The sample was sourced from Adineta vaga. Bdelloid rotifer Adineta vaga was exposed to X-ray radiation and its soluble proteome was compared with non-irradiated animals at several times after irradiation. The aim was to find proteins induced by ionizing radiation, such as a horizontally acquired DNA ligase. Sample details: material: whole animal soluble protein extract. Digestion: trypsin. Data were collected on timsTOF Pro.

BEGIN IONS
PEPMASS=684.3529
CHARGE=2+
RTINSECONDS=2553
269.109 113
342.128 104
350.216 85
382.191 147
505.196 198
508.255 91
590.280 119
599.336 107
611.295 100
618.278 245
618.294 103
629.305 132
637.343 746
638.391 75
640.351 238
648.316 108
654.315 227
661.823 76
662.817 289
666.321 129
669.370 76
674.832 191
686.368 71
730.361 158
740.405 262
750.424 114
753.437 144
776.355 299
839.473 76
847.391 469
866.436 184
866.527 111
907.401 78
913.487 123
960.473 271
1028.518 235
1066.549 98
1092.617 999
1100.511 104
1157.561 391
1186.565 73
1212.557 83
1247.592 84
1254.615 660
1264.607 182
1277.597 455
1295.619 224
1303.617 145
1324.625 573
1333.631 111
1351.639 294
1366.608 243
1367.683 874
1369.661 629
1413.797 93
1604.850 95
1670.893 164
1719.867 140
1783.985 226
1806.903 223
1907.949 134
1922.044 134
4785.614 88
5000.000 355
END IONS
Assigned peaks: a5 590.28, b5 618.28, y5 637.34, y6 750.42, y7 913.49, y8 1028.52, y9 1157.56, y10 1254.62
Potential peptides:
  LPEDYIPHEVR, probability 0.99
Modifications: none | Chemical formula: C62H94N16O19 | Theoretical neutral mass: 1366.6881 Da | Precursor error: +2.3 ppm | Backbone bonds with an ion: 6 of 10 | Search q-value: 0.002
Probable second peptide in the scan: MHIAGEHAIPELLEAHKR [z=3] - b2 269.11, b3 382.19, y5 640.35, y6 753.44, b7 776.36, b8 847.39, y7 866.53, b9 960.47, y9 1092.62, b11 1186.57, y12 1413.80, y15 1670.89, y16 1783.99